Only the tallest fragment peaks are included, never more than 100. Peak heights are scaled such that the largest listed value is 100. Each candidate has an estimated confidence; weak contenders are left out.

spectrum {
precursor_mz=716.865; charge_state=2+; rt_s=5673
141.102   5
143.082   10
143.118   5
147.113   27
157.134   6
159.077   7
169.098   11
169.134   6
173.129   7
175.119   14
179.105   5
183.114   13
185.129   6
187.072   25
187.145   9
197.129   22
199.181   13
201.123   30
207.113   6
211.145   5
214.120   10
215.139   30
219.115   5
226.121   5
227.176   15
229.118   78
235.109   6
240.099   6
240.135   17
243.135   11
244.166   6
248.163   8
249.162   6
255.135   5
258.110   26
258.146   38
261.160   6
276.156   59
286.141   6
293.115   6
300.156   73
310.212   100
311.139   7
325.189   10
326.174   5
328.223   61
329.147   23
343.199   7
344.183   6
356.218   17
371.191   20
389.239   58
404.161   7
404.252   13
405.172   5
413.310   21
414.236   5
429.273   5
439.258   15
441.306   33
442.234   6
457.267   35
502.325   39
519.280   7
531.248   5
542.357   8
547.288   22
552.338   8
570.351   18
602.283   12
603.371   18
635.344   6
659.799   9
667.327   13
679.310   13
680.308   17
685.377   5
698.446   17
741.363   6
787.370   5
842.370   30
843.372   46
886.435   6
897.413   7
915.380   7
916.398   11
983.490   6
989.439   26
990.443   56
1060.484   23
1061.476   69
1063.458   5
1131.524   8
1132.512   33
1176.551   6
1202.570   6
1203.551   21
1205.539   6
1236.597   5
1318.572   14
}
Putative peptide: VPGSM(ox)DLGIPAMTK
Posterior probability: 0.90
Elemental formula: C61H105N15O20S2 | Explained intensity: 7% | Backbone bonds with an ion: 6 of 13 | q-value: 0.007 | Organism: Rattus norvegicus | Measured neutral mass: 1431.715 Da
Fragment matches: 147.113 -> y1, 169.134 -> a2, 197.129 -> b2, 248.163 -> y2, 547.288 -> y5, 667.327 -> y13(2+), 886.435 -> b9, 983.490 -> b10, 1236.597 -> y12

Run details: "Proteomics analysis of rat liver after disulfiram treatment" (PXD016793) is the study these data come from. Sample source (organism): Rattus norvegicus. The peptides result from digestion with trypsin. Acquisition: HCD on Q Exactive.